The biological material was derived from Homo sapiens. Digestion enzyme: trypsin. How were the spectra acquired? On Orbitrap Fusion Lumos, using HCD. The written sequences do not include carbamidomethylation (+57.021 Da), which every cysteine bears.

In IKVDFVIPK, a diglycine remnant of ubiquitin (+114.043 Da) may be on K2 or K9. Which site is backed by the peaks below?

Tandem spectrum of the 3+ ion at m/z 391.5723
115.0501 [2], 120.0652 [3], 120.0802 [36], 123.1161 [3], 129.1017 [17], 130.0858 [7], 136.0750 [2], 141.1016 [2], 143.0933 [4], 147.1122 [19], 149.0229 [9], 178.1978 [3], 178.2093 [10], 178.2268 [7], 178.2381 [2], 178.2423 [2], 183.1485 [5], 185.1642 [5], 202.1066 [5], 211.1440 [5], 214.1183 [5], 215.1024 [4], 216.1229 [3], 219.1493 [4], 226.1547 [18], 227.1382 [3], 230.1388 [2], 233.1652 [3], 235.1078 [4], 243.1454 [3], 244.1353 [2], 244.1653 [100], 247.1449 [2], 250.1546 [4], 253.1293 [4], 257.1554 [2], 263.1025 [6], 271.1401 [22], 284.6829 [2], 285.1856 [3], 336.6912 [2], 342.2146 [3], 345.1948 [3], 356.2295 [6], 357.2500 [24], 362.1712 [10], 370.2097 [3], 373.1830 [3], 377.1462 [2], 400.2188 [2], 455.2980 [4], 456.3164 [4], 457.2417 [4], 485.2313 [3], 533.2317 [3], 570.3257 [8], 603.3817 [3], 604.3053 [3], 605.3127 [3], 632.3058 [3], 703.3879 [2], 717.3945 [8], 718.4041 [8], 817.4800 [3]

The modification is on K2: IK[GG]VDFVIPK. Take y1+ at 147.1122, y2+ at 244.1653 and y3+ at 357.2500: this evidence fits K2 and not K9.

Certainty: confident
Ion assignments:
* 244.1653 = y2+
* 120.0802 = immonium F
* 357.2500 = y3+
* 147.1122 = y1+
* 226.1547 = y2-H2O+
* 129.1017 = y1-H2O+
* 362.1712 = internal VDF
* 570.3257 = b4+
* 718.4041 = y6+
* 717.3945 = b5+
* 130.0858 = y1-NH3+
* 356.2295 = b2+
* 263.1025 = internal DF
* 211.1440 = internal IP
* 183.1485 = internal IP-CO
* 215.1024 = internal VD
* 235.1078 = internal DF-CO
* 219.1493 = b3-H2O++
* 456.3164 = y4+
* 457.2417 = internal K[GG]VD
* 455.2980 = b3+
* 342.2146 = internal K[GG]V
* 604.3053 = internal K[GG]VDF
* 603.3817 = y5+
* 227.1382 = y2-NH3+
* 817.4800 = y7+
* 247.1449 = internal FV
* 400.2188 = b6-NH3++